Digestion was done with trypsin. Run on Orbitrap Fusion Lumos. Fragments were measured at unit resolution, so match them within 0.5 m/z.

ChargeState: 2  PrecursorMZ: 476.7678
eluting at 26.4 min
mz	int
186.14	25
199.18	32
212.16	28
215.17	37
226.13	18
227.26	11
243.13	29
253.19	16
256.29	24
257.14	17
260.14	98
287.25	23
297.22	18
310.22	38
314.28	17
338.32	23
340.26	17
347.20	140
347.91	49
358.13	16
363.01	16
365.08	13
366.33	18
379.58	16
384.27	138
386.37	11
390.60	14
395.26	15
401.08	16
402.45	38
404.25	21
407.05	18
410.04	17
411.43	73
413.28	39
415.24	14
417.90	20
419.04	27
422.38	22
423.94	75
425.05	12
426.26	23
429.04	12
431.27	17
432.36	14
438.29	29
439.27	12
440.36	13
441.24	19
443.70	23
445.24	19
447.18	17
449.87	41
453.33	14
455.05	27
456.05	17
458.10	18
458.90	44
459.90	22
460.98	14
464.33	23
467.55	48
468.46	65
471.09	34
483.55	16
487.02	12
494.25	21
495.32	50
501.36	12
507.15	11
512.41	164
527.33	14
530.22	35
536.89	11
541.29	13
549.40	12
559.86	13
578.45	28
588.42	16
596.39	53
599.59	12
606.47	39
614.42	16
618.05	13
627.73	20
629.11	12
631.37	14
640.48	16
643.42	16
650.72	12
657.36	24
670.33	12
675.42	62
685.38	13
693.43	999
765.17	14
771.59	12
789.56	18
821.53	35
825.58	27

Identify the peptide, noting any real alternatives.
MKPTGKKY
Reliability: 99%

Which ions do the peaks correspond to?
y6	693.43
y6(2+)	347.20
b2	260.14
y6-H2O	675.42
y5	596.39
y4	495.32
y2	310.22
y7	821.53
b2-NH3	243.13
y3	438.29
y5-H2O	578.45

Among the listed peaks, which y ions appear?
y2, y3, y4, y5, y6 and y7.